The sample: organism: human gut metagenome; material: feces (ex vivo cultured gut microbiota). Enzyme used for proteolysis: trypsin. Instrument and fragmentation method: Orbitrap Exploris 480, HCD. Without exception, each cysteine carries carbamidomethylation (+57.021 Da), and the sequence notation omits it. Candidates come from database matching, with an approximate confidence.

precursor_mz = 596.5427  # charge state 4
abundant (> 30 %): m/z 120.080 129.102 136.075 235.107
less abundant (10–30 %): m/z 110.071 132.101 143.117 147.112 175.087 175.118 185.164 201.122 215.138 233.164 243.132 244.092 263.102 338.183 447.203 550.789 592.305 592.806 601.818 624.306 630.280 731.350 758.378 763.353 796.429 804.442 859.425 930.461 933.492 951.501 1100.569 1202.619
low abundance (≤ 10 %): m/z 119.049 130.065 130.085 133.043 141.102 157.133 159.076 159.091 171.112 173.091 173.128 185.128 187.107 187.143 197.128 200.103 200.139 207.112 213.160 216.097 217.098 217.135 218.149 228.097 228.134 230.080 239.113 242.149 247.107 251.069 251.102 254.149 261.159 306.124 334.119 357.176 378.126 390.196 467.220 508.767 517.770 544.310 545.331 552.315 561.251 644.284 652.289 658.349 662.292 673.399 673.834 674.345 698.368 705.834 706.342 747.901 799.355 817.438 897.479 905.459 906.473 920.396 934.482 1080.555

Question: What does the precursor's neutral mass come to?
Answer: Subtract 1.00728 from the m/z and multiply the result by 4: 2382.142 Da.

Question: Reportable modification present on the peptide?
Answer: Yes. Reportable: oxidation on M1.

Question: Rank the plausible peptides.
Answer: M[+15.9949]WINTYNELPAHTPFGGYKK
Confidence: high, 98%

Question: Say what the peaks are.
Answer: 110.071 is H immonium; 120.080 is F immonium; 129.102 is y1-H2O; 130.085 is y1-NH3; 136.075 is Y immonium; 147.112 is y1; 159.091 is W immonium; 306.124 is a2; 334.119 is b2; 357.176 is NEL internal; 447.203 is b3; 508.767 is y9-H2O++; 517.770 is y9++; 552.315 is y5; 561.251 is b4; 592.806 is y11-H2O++; 601.818 is y11++; 644.284 is b5-H2O; 658.349 is y12++; 662.292 is b5; 796.429 is y7; 897.479 is y8; 1202.619 is y11
Likely also present: DFDYM[+15.9949]GLATKYEYR (3+), giving 175.118 is y1; 263.102 is b2; 338.183 is y2; 378.126 is b3; 467.220 is y3; 630.280 is y4; 758.378 is y5; 859.425 is y6; 930.461 is y7; 1100.569 is y9